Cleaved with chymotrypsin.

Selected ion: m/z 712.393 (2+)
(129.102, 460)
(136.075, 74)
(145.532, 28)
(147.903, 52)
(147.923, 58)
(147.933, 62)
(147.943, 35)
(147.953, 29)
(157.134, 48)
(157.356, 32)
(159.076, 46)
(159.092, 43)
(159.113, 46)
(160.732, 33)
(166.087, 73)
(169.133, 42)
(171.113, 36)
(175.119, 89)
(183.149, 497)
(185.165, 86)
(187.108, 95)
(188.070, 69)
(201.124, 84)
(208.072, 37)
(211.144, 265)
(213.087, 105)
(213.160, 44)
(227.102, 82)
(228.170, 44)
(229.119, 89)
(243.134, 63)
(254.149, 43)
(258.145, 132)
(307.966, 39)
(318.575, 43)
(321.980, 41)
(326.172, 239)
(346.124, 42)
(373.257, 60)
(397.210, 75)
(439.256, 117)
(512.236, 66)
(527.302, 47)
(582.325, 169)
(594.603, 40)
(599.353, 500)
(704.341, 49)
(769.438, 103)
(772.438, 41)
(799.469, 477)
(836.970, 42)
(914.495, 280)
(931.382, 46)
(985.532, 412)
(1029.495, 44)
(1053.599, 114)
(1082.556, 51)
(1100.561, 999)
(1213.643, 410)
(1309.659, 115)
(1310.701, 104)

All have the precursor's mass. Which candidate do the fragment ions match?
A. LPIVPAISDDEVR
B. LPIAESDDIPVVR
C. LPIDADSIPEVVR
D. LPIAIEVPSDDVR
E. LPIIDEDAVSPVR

C
In terms of matched b and y ions, the counts are 5 for A, 6 for B, 11 for C, 5 for D and 5 for E.

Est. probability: 99%
Fragment ions: 175.119 [y1], 373.257 [y3], 599.353 [y5], 799.469 [y7], 914.495 [y8], 985.532 [y9], 1100.561 [y10], 1213.643 [y11], 1310.701 [y12], 211.144 [b2], 439.256 [b4], 582.325 [y5-NH3], 1082.556 [y10-H2O], 183.149 [a2], 201.124 [internal-SI], 227.102 [internal-PE], 229.119 [internal-ID], 326.172 [internal-PID], 397.210 [internal-PIDA], 512.236 [internal-PIDAD]